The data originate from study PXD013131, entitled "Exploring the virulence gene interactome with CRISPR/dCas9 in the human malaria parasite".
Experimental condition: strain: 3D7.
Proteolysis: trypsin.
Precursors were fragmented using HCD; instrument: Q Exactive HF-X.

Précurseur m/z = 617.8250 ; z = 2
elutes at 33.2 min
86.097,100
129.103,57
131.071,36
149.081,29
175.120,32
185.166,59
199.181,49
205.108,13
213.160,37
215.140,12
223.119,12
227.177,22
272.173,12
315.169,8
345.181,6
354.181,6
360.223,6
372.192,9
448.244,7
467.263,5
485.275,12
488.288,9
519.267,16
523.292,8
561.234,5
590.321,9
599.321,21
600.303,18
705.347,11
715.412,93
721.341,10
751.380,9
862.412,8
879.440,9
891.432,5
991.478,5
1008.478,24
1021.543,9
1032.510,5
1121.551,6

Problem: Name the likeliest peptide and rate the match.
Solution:
  ILEQNNYNVK (0.99)

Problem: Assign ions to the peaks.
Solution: 86.097 immonium L/I; 129.103 y(1)-H2O; 199.181 a(2); 227.177 b(2); 360.223 y(3); 523.292 y(4); 751.380 y(6); 862.412 y(7)-NH3; 879.440 y(7); 1008.478 y(8); 1121.551 y(9)

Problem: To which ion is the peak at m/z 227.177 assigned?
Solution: That peak, m/z 227.177, is b(2): the first 2 residues (IL), charge 1+.

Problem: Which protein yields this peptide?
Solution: Cation transporting ATPase, putative (PF3D7_0727800, Q8IBH9), residues 84 to 93.

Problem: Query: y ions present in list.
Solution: y3, y4, y6, y7, y8 and y9.

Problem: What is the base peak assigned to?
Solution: m/z 86.097 is identified as immonium L/I, representing the immonium ion of leucine or isoleucine.